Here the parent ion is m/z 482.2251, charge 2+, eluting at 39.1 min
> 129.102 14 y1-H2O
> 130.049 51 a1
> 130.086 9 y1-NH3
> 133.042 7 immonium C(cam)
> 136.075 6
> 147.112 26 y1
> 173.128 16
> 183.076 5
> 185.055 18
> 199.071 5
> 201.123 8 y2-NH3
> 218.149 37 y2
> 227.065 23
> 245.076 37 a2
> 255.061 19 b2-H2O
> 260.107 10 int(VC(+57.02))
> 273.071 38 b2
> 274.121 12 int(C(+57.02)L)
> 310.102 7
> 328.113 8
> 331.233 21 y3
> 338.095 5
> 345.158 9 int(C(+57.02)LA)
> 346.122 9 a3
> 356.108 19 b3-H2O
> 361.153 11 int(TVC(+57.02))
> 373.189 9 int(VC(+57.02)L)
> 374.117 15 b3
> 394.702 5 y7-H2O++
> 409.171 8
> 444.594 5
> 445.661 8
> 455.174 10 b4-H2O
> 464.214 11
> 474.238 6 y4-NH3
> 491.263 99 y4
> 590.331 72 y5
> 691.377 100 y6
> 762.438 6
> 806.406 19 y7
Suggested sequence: (+42.01)-DDTVC(+57.02)LAK
Estimated probability: 99%
Molecular formula: C39H66N10O16S
Theoretical neutral mass: 962.4379 Da
Share of listed intensity explained: 84%
Cleavages seen: 7 of 7
Protein: Serotransferrin (TF, P02787)
Residues: 652-659
Organism: Homo sapiens
Order not fixed by the main ion series: none

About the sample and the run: Biological source: Homo sapiens. Digestion enzyme: trypsin. Precursor fragmentation: HCD.